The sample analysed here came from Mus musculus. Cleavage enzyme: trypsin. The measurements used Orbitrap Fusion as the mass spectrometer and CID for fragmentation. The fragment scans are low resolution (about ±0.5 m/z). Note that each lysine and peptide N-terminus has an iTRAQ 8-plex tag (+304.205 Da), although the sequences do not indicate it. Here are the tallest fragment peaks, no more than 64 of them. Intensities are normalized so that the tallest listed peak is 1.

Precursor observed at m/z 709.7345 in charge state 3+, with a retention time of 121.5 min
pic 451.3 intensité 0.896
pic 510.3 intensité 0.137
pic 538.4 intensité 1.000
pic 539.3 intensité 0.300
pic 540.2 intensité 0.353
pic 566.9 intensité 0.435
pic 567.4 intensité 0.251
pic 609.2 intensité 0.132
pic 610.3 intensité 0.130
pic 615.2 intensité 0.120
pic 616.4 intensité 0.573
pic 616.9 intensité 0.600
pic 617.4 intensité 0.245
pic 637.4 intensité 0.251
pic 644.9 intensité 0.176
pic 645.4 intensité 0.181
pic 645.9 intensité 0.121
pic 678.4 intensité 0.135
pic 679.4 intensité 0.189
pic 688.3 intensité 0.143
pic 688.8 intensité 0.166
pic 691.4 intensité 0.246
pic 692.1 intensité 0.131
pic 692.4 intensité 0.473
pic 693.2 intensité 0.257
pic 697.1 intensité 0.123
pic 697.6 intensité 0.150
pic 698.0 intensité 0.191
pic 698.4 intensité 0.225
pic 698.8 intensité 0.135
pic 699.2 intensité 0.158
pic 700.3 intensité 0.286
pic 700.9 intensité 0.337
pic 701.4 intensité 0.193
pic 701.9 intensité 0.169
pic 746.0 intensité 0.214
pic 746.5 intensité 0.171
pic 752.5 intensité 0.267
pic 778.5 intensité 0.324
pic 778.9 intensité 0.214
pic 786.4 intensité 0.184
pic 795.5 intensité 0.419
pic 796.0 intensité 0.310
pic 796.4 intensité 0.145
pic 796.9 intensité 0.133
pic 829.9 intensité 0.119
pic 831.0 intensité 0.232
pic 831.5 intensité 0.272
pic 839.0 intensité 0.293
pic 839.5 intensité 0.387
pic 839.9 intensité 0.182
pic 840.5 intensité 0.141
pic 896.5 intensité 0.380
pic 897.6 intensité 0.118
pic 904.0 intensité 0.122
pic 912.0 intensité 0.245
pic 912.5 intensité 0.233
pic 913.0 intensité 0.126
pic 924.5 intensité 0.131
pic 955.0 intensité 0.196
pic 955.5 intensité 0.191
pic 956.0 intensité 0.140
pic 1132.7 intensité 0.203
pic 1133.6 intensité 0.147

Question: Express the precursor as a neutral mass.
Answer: Computed: 2126.182 Da. Method: (m/z − 1.00728) × 3.

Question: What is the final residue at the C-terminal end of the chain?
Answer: Lysine, i.e. K.

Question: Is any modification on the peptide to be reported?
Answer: Modifications to report: none.

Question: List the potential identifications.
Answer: ADIGVAMGIVGSDVSK
Match probability: 99%

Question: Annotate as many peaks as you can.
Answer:
y1: 451.3
b8++: 510.3
y2: 538.4
y2 iso1: 539.3
b9++: 566.9
b10++: 616.4
y3: 637.4
b11++: 644.9
b12++: 688.3
b13++: 746.0
y4: 752.5
b14++: 795.5
b6: 831.5
b15++: 839.0
y5: 839.5
y6: 896.5
y6 iso1: 897.6
b9: 1132.7
b9 iso1: 1133.6

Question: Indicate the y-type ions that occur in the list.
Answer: y1, y2, y3, y4, y5 and y6.